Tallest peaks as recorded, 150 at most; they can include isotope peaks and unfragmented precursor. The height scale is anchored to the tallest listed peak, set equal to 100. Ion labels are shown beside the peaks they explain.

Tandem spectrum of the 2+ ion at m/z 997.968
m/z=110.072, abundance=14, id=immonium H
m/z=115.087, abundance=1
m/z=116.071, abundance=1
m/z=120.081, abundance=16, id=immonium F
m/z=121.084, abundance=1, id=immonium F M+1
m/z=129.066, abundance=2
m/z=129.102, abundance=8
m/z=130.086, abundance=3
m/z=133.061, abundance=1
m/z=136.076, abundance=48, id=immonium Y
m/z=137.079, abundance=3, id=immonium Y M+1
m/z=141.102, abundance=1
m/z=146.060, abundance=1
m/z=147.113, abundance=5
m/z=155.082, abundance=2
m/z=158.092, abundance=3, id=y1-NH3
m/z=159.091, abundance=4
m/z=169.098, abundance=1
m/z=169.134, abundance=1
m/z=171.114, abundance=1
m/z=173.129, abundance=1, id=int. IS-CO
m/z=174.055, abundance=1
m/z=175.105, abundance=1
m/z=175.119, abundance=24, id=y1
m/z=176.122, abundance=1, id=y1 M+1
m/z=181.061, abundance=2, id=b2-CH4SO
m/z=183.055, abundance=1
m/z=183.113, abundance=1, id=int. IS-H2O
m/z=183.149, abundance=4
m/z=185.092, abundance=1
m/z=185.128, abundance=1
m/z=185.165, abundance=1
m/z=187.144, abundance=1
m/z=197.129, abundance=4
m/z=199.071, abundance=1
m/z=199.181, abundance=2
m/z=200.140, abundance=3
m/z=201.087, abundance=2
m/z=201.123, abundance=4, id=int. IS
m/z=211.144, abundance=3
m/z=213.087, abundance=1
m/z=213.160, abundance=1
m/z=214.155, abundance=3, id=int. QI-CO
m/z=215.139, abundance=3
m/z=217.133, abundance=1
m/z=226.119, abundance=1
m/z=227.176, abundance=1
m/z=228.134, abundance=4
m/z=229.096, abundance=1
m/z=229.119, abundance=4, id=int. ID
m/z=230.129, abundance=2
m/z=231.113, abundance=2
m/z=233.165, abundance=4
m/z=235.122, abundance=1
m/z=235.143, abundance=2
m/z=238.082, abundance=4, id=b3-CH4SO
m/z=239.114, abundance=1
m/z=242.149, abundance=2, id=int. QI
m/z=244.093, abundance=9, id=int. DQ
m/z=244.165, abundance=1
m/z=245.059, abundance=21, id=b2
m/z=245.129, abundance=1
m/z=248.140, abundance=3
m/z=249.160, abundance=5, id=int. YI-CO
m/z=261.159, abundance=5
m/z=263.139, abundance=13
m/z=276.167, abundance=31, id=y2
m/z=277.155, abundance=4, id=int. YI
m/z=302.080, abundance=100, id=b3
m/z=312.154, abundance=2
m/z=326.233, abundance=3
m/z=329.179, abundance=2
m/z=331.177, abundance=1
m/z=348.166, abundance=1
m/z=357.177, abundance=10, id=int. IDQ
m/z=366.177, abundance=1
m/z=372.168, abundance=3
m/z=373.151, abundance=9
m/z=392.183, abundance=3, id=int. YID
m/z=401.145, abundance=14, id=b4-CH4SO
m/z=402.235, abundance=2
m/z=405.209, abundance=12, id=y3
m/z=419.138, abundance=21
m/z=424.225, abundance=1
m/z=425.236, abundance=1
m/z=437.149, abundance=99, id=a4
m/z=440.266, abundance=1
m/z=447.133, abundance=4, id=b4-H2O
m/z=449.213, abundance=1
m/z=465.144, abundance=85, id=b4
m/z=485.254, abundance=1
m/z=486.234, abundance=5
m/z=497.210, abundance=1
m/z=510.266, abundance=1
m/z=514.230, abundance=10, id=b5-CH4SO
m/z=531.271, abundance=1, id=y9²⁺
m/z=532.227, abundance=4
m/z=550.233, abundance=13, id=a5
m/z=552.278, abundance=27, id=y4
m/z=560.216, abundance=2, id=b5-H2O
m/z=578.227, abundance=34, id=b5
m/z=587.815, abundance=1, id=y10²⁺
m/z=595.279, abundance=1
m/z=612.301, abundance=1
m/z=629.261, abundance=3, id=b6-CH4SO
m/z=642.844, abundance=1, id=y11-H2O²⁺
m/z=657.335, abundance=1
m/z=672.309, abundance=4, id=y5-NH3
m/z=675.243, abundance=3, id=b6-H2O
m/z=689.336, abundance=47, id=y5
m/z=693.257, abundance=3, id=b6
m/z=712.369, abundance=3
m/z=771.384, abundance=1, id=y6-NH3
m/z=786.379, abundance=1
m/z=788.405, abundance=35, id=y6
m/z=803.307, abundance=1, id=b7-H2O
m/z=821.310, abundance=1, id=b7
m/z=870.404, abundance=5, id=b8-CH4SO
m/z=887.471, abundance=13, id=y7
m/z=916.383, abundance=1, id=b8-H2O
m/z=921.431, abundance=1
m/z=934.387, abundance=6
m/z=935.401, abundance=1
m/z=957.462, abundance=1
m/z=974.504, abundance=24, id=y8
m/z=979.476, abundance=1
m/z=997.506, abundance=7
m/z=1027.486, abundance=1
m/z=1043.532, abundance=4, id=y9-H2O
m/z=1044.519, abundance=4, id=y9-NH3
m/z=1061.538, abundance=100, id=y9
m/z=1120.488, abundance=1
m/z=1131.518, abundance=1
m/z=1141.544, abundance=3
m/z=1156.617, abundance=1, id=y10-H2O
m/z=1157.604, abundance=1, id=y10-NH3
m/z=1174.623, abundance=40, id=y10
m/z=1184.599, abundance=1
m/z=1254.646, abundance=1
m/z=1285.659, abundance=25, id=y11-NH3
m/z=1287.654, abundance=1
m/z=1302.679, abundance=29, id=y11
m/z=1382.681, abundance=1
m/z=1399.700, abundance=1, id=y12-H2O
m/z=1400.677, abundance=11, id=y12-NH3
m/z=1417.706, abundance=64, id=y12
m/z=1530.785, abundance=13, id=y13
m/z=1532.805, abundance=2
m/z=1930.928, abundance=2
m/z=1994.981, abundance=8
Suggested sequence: M(ox)N(-nh3)GYIDQISSVVHFETR
Estimated confidence: favoured, 75%
Could also be: something else, outside chance, 25%
Precursor neutral mass: 1993.921 Da

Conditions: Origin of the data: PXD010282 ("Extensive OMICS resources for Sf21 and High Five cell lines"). Organisms in this study: Spodoptera frugiperda and Trichoplusia ni. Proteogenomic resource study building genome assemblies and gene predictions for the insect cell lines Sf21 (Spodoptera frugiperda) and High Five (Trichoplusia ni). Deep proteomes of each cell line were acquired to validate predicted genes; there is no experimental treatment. The sample: strain: Sf21; material: cells; extract: tryptic peptides, high pH reversed-phase prefractionated; method: MaxQuant Andromeda peak list, HCD FTMS. Peptides were produced with trypsin as the protease. These are deconvoluted peaks, so an ion of higher charge, the precursor included, can appear at its 1+ m/z.